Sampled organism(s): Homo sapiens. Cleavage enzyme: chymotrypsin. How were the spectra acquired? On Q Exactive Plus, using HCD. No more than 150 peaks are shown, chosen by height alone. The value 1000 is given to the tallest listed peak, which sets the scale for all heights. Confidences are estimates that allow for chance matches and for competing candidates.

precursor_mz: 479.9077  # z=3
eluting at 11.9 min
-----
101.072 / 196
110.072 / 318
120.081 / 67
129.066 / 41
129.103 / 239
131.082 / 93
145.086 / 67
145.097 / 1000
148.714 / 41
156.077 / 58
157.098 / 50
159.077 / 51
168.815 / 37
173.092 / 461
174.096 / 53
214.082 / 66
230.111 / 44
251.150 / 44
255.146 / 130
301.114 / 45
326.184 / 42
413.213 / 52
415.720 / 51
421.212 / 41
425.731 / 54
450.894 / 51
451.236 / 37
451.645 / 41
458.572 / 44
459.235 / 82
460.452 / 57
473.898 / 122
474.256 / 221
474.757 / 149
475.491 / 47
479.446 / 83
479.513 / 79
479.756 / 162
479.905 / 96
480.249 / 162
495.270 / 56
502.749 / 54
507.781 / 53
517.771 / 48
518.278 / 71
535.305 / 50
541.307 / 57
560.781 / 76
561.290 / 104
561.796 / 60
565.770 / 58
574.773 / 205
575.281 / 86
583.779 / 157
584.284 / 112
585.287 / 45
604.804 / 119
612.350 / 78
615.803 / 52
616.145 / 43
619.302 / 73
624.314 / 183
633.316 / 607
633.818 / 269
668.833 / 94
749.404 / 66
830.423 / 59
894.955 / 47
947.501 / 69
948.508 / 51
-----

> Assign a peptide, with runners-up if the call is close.
TAGSSSPTHAKSAHV, probability 0.99

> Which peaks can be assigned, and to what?
255.146 y2; 326.184 y3; 413.213 y4; 541.307 y5; 612.350 y6; 749.404 y7; 425.731 y8++; 947.501 y9; 474.256 y9++; 517.771 y10++; 561.290 y11++; 604.804 y12++; 633.316 y13++; 668.833 y14++; 173.092 b2; 230.111 b3; 624.314 y13-H2O++; 583.779 b13-NH3++; 145.097 a2; 473.898 precursor-H2O+++; 479.905 precursor+++; 101.072 AG-CO internal; 129.066 AG internal; 131.082 SA-CO internal; 159.077 SA internal; 110.072 imm H; 174.096 b2 isotope; 474.757 y9++ isotope; 561.796 y11++ isotope; 584.284 b13-NH3++ isotope; 633.818 y13++ isotope; 948.508 y9 isotope

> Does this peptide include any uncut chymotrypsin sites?
None present.

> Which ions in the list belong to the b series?
b2 and b3.

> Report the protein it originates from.
Claudin-11 (CLDN11, O75508), residues 193 to 207.

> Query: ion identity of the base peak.
Ion: a2. m/z: 145.097. Corresponds to the first 2 residues (TA), charge 1+, minus CO.